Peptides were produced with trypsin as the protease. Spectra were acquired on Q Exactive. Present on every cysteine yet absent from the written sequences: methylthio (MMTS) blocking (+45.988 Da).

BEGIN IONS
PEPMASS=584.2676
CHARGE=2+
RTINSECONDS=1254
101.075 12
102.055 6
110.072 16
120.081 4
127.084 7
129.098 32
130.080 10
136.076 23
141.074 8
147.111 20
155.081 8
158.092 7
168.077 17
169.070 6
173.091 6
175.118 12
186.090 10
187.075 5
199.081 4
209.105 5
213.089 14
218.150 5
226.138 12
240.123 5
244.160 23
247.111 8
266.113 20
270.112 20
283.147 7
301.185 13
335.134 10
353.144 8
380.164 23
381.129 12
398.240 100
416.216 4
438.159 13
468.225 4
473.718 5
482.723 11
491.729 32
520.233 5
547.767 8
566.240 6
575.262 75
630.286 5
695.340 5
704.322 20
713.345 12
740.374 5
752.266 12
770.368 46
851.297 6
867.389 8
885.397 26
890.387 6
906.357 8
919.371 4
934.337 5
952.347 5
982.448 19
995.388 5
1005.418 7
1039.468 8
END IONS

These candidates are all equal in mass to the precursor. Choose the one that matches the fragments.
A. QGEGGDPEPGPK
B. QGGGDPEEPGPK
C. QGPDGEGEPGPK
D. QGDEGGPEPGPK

Select C (QGPDGEGEPGPK). Per candidate, the matched b and y ions number 8 for A, 8 for B, 11 for C and 8 for D.

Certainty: 0.99
What each peak is:
m/z 398.240: y4
m/z 575.262: parent-H2O++
m/z 770.368: y8
m/z 491.729: y10++
m/z 885.397: y9
m/z 380.164: b4-H2O
m/z 266.113: b3-NH3
m/z 147.111: y1
m/z 982.448: y10
m/z 168.077: b2-H2O
m/z 213.089: int PD
m/z 301.185: y3
m/z 438.159: b5-NH3
m/z 713.345: y7
m/z 482.723: y10-H2O++
m/z 186.090: b2
m/z 155.081: int GP
m/z 1039.468: y11
m/z 906.357: b10-H2O
m/z 867.389: y9-H2O
m/z 158.092: a2
m/z 102.055: imm(E)
m/z 520.233: y11++
m/z 695.340: y7-H2O